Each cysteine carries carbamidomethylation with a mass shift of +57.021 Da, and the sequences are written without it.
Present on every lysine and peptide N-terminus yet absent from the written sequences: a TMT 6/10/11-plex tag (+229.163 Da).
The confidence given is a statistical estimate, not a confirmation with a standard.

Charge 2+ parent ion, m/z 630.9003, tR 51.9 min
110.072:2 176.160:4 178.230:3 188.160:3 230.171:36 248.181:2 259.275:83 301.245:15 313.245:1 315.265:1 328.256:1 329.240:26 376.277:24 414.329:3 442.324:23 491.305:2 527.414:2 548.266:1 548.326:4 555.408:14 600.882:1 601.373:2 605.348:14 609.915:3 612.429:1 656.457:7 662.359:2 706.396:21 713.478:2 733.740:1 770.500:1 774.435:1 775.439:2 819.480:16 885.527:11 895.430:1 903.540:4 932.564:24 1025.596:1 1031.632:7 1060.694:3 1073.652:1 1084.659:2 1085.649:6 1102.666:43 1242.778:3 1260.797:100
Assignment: VLLTGGDK [very strong]
Mass error: +0.4 ppm | Bonds covered: 7 of 7 | Precursor neutral mass: 1259.786 Da
Annotated peaks: {"1260.797": "precursor", "230.171": "whole tag", "329.240": "b1", "376.277": "y1", "932.564": "y7", "442.324": "b2", "706.396": "y5", "819.480": "y6", "301.245": "a1", "555.408": "b3", "605.348": "y4", "885.527": "b7", "656.457": "b4", "548.326": "y3", "414.329": "a2", "713.478": "b5", "491.305": "y2", "527.414": "a3", "770.500": "b6"}

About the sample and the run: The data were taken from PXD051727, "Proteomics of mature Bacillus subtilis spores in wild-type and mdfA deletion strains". Sample: Bacillus subtilis PY79. Recorded for this sample: strain: PY79; material: mature spores; extract: high pH reversed-phase peptide fraction; fraction: 6. Protease for the digest: trypsin. The mass spectrometer used for acquisition was Orbitrap Fusion.